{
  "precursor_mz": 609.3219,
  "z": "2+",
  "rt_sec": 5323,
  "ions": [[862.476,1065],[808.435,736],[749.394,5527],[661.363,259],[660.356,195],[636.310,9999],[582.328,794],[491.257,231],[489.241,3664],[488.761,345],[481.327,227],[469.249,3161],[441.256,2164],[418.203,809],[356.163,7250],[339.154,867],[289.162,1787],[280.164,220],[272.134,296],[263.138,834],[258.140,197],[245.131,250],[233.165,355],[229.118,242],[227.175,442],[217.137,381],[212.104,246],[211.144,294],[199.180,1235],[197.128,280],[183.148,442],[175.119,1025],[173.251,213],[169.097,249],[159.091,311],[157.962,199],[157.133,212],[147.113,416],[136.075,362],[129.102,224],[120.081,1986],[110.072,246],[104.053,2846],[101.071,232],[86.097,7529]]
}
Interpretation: (pyro)-QLMLLFAENR
Est. probability: 99%
Formula: C55H88N14O15S
Mass error: +1.5 ppm
Matched intensity: 87%
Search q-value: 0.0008
Species: Psylliodes chrysocephalus
Precursor neutral mass: 1216.629 Da
Peak annotations: 86.097 -> immonium L/I; 101.071 -> immonium Q; 104.053 -> immonium M; 120.081 -> immonium F; 175.119 -> y1; 197.128 -> a2; 199.180 -> int(LL-CO); 217.137 -> int(LM-CO); 227.175 -> int(LL); 245.131 -> int(LM); 272.134 -> y2-NH3; 289.162 -> y2; 356.163 -> b3; 418.203 -> y3; 441.256 -> a4; 469.249 -> b4; 489.241 -> y4; 582.328 -> b5; 636.310 -> y5; 749.394 -> y6; 862.476 -> y7

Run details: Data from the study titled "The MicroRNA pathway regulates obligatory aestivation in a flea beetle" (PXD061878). Sample from Psylliodes chrysocephalus. Sample conditions: material: whole body, adult females (pool of 4). Cleavage enzyme: trypsin. The spectra come from Q Exactive, and fragmentation was by HCD.